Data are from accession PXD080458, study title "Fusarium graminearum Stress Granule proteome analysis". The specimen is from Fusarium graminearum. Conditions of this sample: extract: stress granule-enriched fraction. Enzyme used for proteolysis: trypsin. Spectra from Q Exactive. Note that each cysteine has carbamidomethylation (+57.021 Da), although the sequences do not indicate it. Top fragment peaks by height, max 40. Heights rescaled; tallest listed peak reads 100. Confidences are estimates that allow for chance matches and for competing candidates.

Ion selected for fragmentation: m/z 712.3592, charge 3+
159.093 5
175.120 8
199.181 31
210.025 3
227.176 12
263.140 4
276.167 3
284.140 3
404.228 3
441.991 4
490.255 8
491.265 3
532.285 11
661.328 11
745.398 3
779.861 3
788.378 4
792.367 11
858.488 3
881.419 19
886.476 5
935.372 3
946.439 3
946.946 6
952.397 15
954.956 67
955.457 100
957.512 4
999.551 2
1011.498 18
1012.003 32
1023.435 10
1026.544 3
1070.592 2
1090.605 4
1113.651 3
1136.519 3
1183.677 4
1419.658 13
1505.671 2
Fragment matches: 175.120: y1, 276.167: y2, 404.228: y3, 532.285: y4, 661.328: y5, 792.367: y6, 952.397: y7, 1023.435: y8, 1136.519: y9, 1419.658: y11, 788.378: y12++, 881.419: y13++, 954.956: y14++, 1011.498: y15++, 227.176: b2, 999.551: b7, 1183.677: b9, 935.372: y7-NH3, 779.861: y12-NH3++, 946.439: y14-NH3++, 199.181: a2, 284.140: internal-PW, 490.255: internal-FWR, 159.093: imm W, 946.946: y14-NH3++ 13C, 955.457: y14++ 13C, 1012.003: y15++ 13C
Likeliest peptide: ILFWRPWLACMEQQTR
Confidence: 99%
Elemental formula: C98H147N27O23S2
Precursor error: -2.2 ppm
Bond coverage: 14 of 15
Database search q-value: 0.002
Protein: Hygromycin resistance protein (Q20BM3)
Location: 232-247
Protein's organism: Gibberella zeae
Observed mass: 2134.056 Da
Specificity: one end was not made by the enzyme
Order taken from the database: P6-W7